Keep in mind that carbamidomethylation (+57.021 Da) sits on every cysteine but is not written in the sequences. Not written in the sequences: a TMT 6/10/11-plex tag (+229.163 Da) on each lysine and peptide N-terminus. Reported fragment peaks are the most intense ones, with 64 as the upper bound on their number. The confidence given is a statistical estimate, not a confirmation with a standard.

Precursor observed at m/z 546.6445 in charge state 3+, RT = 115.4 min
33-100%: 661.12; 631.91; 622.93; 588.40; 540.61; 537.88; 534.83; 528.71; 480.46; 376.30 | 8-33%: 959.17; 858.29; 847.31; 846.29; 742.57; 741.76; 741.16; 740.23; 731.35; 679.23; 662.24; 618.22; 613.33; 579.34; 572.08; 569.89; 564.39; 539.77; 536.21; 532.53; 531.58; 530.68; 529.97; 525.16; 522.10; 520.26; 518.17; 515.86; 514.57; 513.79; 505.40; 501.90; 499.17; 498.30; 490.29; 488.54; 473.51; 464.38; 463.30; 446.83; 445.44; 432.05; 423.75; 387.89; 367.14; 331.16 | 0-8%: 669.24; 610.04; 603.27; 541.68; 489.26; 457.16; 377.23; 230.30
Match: VTGMIDLDTSK [99%]
Chemical formula: C65[13C]8H126N14[15N]2O23S | Error: +0.3 ppm | Bonds covered: 7 of 10 | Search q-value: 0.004 | Species: Homo sapiens
Explained peaks:
m/z 376.30: y1
m/z 463.30: y2
m/z 564.39: y3
m/z 679.23: y4
m/z 618.22: b4
m/z 731.35: b5
m/z 846.29: b6
m/z 423.75: b6^2+
m/z 480.46: b7^2+
m/z 537.88: b8^2+
m/z 588.40: b9^2+
m/z 631.91: b10^2+
m/z 528.71: b8-H2O^2+
m/z 622.93: b10-H2O^2+
m/z 540.61: parent-H2O^3+
m/z 377.23: y1 isotope
m/z 464.38: y2 isotope
m/z 847.31: b6 isotope

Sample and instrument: Source organism: Homo sapiens. Conditions of this sample: run type: fraction series; material: hiPSC-derived pancreatic endocrine cells and adult pancreatic islets (mixed in TMT pool); extract: basic pH reversed-phase peptide fraction. Cleaved with trypsin. These are CID spectra acquired on Orbitrap Fusion. Fragment m/z values are accurate only to about 0.5.